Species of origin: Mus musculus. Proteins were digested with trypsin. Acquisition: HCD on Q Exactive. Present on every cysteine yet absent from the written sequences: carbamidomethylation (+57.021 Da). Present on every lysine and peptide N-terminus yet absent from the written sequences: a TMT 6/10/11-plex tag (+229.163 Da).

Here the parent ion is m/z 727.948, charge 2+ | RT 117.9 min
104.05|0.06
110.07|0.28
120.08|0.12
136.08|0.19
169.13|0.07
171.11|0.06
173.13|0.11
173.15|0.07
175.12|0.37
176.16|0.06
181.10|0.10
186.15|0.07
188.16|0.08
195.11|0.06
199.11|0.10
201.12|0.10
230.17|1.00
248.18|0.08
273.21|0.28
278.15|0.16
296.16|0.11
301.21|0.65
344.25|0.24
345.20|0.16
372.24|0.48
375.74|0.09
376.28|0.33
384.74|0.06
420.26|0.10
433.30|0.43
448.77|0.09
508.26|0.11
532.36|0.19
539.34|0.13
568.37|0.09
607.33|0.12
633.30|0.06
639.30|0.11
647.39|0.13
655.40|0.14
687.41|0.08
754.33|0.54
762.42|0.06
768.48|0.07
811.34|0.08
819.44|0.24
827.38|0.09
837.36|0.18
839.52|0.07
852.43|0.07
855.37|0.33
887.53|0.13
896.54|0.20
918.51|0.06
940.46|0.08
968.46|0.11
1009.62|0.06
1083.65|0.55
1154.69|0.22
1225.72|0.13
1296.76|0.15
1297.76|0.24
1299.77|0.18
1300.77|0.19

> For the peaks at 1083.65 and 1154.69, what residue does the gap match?
A gap of 71.04 fits alanine (A), residue mass 71.04.

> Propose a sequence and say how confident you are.
  AAPVSLAGLATVR	firm

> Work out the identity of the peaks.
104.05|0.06 [?]
110.07|0.28 [?]
120.08|0.12 [?]
136.08|0.19 [?]
169.13|0.07 [?]
171.11|0.06 [?]
173.13|0.11 [?]
173.15|0.07 [?]
175.12|0.37 [y1]
176.16|0.06 [?]
181.10|0.10 [?]
186.15|0.07 [?]
188.16|0.08 [?]
195.11|0.06 [?]
199.11|0.10 [?]
201.12|0.10 [?]
230.17|1.00 [cleaved tag]
248.18|0.08 [?]
273.21|0.28 [a1]
278.15|0.16 [?]
296.16|0.11 [?]
301.21|0.65 [b1]
344.25|0.24 [a2]
345.20|0.16 [?]
372.24|0.48 [b2]
375.74|0.09 [?]
376.28|0.33 [?]
384.74|0.06 [?]
420.26|0.10 [?]
433.30|0.43 [?]
448.77|0.09 [?]
508.26|0.11 [?]
532.36|0.19 [?]
539.34|0.13 [?]
568.37|0.09 [b4]
607.33|0.12 [?]
633.30|0.06 [?]
639.30|0.11 [?]
647.39|0.13 [?]
655.40|0.14 [b5]
687.41|0.08 [y7]
754.33|0.54 [?]
762.42|0.06 [?]
768.48|0.07 [b6]
811.34|0.08 [?]
819.44|0.24 [?]
827.38|0.09 [?]
837.36|0.18 [?]
839.52|0.07 [b7]
852.43|0.07 [?]
855.37|0.33 [?]
887.53|0.13 [y9]
896.54|0.20 [b8]
918.51|0.06 [?]
940.46|0.08 [?]
968.46|0.11 [?]
1009.62|0.06 [b9]
1083.65|0.55 [y11]
1154.69|0.22 [y12]
1225.72|0.13 [?]
1296.76|0.15 [?]
1297.76|0.24 [?]
1299.77|0.18 [?]
1300.77|0.19 [?]
Probable co-eluting peptide: DYMDTLPPTVGDDVGK [z=3] - y1 376.28, y2 433.30, b2 508.26, y3 532.36, b3 639.30, y4 647.39, b4 754.33, y5 762.42, y6 819.44, b5 855.37, y7 918.51, b6 968.46